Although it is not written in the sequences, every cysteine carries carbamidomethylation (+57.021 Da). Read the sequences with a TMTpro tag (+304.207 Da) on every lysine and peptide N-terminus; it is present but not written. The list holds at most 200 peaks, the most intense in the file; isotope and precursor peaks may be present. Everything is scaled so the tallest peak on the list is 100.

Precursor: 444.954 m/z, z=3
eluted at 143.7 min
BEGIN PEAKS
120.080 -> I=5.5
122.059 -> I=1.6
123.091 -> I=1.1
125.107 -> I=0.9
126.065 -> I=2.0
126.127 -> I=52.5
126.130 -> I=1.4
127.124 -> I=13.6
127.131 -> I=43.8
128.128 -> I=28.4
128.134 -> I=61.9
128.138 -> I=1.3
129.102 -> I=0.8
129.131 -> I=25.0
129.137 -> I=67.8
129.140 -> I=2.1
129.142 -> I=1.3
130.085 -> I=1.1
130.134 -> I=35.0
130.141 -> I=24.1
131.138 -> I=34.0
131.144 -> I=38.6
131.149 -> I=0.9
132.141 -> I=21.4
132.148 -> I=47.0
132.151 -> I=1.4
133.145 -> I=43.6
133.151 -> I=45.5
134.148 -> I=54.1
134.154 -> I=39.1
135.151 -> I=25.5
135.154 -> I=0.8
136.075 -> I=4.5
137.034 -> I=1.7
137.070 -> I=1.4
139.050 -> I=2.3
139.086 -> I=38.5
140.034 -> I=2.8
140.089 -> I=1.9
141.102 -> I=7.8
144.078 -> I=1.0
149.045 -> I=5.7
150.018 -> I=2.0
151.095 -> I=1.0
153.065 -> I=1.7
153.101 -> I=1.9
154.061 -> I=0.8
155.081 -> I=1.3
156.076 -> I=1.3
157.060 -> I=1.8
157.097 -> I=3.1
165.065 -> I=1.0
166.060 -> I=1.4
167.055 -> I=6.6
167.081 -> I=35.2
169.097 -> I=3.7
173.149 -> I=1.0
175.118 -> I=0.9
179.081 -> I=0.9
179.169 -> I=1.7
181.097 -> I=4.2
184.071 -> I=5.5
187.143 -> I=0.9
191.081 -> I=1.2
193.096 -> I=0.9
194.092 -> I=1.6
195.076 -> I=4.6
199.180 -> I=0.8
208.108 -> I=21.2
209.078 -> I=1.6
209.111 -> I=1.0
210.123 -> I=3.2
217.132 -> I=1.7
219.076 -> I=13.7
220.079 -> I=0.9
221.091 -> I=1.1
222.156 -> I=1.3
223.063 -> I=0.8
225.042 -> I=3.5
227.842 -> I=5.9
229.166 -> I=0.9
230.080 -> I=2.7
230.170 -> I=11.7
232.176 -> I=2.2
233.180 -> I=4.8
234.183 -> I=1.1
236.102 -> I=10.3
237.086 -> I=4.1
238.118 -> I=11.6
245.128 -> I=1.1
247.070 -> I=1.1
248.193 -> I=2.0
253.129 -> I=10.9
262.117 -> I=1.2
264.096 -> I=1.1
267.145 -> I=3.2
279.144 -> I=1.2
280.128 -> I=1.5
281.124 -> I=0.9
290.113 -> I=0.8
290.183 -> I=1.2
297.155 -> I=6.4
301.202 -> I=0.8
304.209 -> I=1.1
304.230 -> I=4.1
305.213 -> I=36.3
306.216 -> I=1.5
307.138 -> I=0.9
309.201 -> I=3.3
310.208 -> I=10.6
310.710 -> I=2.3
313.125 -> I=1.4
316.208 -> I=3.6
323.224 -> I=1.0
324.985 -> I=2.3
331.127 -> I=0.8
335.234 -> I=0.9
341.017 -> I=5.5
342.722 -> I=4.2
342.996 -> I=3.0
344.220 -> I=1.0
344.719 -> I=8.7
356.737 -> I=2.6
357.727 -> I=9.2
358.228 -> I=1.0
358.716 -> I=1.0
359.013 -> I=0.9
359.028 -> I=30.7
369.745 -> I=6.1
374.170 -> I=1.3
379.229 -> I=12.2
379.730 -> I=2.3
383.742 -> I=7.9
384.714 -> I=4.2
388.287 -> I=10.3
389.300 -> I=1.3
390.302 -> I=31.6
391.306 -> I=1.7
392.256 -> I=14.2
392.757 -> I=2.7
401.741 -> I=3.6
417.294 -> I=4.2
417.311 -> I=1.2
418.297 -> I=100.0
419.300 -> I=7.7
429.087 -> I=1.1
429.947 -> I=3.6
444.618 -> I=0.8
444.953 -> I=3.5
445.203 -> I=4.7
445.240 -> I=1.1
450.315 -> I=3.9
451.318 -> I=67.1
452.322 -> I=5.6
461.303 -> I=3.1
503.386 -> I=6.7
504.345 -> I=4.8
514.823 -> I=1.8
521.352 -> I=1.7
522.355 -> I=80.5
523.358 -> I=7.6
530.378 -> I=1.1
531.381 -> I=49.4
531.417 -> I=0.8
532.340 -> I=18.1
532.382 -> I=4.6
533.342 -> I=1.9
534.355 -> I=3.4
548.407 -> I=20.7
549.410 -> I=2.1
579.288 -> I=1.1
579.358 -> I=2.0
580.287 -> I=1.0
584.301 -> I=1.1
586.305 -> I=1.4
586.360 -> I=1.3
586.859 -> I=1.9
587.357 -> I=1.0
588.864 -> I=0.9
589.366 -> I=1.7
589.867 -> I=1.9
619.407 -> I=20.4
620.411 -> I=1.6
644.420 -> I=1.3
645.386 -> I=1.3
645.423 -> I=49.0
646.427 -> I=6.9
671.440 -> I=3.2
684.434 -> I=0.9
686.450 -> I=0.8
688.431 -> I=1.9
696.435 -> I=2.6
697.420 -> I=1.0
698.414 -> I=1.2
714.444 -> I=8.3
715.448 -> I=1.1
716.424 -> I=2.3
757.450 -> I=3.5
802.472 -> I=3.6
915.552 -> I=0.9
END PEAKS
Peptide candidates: {"LLNS(-h2o)PAK": "very likely, 90%"}
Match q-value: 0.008
Fragment matches:
ion	m/z
b1+	418.30
y2+	522.36
tag reporter	129.14
y1+	451.32
tag reporter	128.13
tag reporter	134.15
tag reporter	126.13
b2+	531.38
b3+	645.42
tag reporter	132.15
tag reporter	133.15
tag reporter	127.13
tag reporter	133.15
tag reporter	134.15
tag reporter	131.14
int. S(-h2o)P-CO	139.09
intact tag	305.21
int. S(-h2o)P	167.08
tag reporter	130.13
tag reporter	131.14
a1+	390.30
tag reporter	128.13
tag reporter	135.15
tag reporter	129.13
tag reporter	130.14
tag reporter	132.14
y3+	619.41
tag reporter	127.12
int. S(-h2o)PA	238.12
y3++	310.21
y4++	344.72
b4+	714.44
int. PA-CO	141.10
b1+ isotope	419.30
y2+ isotope	523.36
b3+ isotope	646.43
a2+	503.39
int. LNS(-h2o)	297.16
y1+ isotope	452.32
int. NS(-h2o)	184.07
y2-H2O+	504.35
b2+ isotope	532.38
int. PA	169.10
y5+	802.47
y5++	401.74
precursor+++	444.95
b4-H2O+	696.44
y3++ isotope	310.71
tag reporter	129.14
y4+	688.43
int. S(-h2o)P-CO isotope	140.09
a1+ isotope	391.31
y3+ isotope	620.41
intact tag isotope	306.22
tag reporter	126.13
tag reporter	132.15
int. NS(-h2o)-H2O	166.06
int. NS(-h2o)-CO	156.08
tag reporter	129.14
tag reporter	128.14
int. LNS(-h2o)-H2O	279.14
b4+ isotope	715.45
b4-NH3+	697.42
int. NS(-h2o)P	281.12
tag reporter	131.15
y6+	915.55
tag reporter	135.15
a4+	686.45

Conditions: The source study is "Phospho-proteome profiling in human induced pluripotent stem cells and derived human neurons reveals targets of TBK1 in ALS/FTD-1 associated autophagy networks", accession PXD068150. The sample was sourced from Homo sapiens. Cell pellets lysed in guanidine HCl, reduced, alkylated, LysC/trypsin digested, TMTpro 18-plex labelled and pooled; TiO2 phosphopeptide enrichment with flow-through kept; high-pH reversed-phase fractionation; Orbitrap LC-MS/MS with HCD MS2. The sample: method: TMTpro 18-plex, Orbitrap HCD MS2. The digestion used trypsin. Precursors were fragmented using HCD.